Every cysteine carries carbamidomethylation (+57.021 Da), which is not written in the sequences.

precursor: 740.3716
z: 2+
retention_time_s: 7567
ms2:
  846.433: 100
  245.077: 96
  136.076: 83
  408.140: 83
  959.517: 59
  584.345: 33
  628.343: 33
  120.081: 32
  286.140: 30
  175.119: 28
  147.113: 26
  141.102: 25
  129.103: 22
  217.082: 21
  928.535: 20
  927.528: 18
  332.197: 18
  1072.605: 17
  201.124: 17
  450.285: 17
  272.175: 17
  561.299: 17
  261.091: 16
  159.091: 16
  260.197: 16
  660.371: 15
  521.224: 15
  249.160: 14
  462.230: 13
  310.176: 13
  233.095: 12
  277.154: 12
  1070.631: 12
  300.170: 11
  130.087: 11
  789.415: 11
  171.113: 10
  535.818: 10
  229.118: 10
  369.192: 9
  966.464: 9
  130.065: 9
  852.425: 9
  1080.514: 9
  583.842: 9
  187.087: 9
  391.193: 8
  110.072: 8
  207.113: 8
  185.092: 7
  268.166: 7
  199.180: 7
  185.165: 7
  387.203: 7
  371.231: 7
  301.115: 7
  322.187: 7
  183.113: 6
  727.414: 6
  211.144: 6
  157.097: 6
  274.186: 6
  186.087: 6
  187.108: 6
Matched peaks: imm. Y 136.076 | int. IG 171.113 | y1 175.119 | int. EV-28 201.124 | a2 217.082 | int. EV 229.118 | b2 245.077 | int. YL-28 249.160 | int. YL 277.154 | int. GEV 286.140 | y3 391.193 | b3 408.140 | y4 462.230 | b4 521.224 | y5 561.299 | y6 660.371 | y7 789.415 | y8 846.433 | y9 959.517 | y10 1072.605
Top hit: DEYLIGEVVASER - near certain
PTMs: none
Calculated mass: 1478.7253 Da
Precursor error: +2.3 ppm
Share of listed intensity explained: 54%
Bond coverage: 10 of 12
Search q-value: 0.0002
Precursor neutral mass: 1478.729 Da
Residues whose order the peaks leave open: D1-E2, S11-E12

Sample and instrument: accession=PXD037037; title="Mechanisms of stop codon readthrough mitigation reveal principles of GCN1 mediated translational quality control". Species listed for the study: Caenorhabditis elegans and Homo sapiens. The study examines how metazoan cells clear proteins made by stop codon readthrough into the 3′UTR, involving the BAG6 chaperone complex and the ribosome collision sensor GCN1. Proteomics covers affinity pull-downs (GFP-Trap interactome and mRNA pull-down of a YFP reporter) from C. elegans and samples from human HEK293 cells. The digesting enzyme was trypsin. Mass spectrometer: Q Exactive HF. Fragmentation method: HCD.